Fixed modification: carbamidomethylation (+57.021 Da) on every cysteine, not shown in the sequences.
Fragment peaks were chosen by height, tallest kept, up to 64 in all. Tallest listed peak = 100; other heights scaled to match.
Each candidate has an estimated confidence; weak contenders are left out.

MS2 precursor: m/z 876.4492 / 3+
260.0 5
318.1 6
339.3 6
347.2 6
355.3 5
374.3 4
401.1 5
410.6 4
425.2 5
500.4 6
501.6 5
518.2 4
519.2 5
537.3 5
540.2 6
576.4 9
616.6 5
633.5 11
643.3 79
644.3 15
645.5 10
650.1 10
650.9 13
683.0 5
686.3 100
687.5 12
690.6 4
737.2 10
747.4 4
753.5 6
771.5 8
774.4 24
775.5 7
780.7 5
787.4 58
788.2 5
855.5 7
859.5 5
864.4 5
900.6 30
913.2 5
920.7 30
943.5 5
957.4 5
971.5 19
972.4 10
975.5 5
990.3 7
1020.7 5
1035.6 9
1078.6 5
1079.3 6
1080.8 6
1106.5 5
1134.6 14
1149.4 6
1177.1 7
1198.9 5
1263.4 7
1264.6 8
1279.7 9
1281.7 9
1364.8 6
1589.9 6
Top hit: (+26)-NHDTGVSPVFAGGVEYAITPEIATR (70%)
Measured neutral mass: 2626.326 Da
Marked peaks:
b2-H2O 260.0
y3 347.2
b11++ 576.4
b13++ 633.5
b6 650.1
b14++ 683.0
y6 686.3
y6 13C 687.5
b7 737.2
b15++ 747.4
y15++ 774.4
y7 787.4
y7 13C 788.2
b17-H2O++ 855.5
b17++ 864.4
y8 900.6
b18++ 920.7
y9 or b19++ 971.5
y10 1134.6
y11 1263.4
b14 1364.8

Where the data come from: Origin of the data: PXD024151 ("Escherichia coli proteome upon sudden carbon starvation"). Sample species: Escherichia coli. The study compares the proteome of Escherichia coli in exponential growth in LB with cells that were suddenly shifted to carbon-free M9 salts for 4 hours. Each condition has two biological replicates, analysed label-free. Recorded for this sample: material: cells. Digestion protease: trypsin. For these measurements the instrument was LTQ Orbitrap Elite and fragmentation was done by CID. Fragment masses are of low resolution, good to about 0.5 m/z.